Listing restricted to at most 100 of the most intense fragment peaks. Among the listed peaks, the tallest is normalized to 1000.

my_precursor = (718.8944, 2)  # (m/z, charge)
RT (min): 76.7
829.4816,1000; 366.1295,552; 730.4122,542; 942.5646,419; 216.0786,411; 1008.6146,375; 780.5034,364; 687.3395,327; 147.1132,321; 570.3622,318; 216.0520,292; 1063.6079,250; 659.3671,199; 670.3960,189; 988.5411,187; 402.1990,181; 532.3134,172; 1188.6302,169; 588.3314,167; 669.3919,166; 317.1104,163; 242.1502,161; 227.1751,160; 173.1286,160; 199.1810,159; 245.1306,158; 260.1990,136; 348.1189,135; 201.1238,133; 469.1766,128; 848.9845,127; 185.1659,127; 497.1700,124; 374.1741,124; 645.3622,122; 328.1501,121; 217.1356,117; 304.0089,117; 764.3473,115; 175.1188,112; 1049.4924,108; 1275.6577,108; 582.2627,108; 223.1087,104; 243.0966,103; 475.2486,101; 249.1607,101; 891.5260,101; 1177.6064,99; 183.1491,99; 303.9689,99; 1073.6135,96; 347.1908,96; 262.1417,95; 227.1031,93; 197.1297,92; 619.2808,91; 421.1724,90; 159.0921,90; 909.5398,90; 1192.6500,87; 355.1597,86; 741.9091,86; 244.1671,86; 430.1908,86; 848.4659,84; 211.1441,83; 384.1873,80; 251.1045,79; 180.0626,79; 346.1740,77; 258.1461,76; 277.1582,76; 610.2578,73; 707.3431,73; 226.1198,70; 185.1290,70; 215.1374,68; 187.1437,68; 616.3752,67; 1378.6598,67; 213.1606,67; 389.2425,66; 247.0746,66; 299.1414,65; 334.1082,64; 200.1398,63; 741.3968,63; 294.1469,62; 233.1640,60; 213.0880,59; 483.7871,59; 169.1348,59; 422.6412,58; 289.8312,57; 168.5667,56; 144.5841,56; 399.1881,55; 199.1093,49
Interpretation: FPEPHVVLEELK
Reliability: 0.90
Mods: none
Molecular formula: C68H105N15O19
Precursor error: +2.2 ppm
Share of listed intensity explained: 15%
Cleavages seen: 8 of 11
Source protein: Selenoprotein H (SELENOH, A0AAA9TXF1)
Location: 107-118
Organism: Bos taurus
Stretches of unproven order: H5-V6, V7-E9
Peak assignments: 147.11 -> y1, 217.14 -> a2, 245.13 -> b2, 260.20 -> y2, 346.17 -> a3, 374.17 -> b3, 389.24 -> y3, 483.79 -> y8++, 532.31 -> y9++, 588.33 -> y10-NH3++, 645.36 -> y11++, 707.34 -> b6, 1063.61 -> y9, 1177.61 -> b10, 1192.65 -> y10
Looks chimeric with: YSDMIVAAIQAEK (2+), giving 251.10 -> b2, 366.13 -> b3, 497.17 -> b4, 610.26 -> b5, 730.41 -> y7, 829.48 -> y8, 942.56 -> y9, 1073.61 -> y10, 1188.63 -> y11

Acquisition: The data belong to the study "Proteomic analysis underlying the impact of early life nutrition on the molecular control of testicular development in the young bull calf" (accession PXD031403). The sample material stems from Bos taurus. Sample details: material: testes parenchyma. Proteolytic enzyme: trypsin. Mass spectrometer Q Exactive, fragmentation HCD.